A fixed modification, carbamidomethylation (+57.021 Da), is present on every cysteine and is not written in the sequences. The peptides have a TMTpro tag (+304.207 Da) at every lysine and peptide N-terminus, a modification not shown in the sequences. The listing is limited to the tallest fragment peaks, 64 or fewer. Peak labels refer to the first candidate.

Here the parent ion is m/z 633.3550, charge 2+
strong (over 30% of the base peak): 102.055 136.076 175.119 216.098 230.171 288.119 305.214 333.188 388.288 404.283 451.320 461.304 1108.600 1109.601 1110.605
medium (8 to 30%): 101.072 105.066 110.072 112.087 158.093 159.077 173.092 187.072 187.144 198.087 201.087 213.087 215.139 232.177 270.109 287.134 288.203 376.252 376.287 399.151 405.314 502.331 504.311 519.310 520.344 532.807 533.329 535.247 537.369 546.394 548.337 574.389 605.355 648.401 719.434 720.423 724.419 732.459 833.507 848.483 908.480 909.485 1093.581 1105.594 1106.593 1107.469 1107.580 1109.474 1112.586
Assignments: 175.119 [y1+] | 288.203 [y2+] | 720.423 [b4+] | 158.093 [y1-NH3+] | 102.055 [Imm-E] | 112.087 [Imm-R-NH3] | 305.214 [cleaved tag]
Possible sequences:
  SLTNEEIR: 90%
Modifications: only the fixed ones
Formula: C47[13C]7H93N13[15N]2O19
Theoretical neutral mass: 1264.6948 Da
Error: +0.5 ppm
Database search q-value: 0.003
Measured neutral mass: 1264.695 Da
Residues the ladder does not order: S1-N4

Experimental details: In terms of species, the sample is from Arabidopsis thaliana. Experimental condition: material: seedlings; medium: MS solid medium. Protein cleavage by trypsin. Setup: Q Exactive HF, HCD.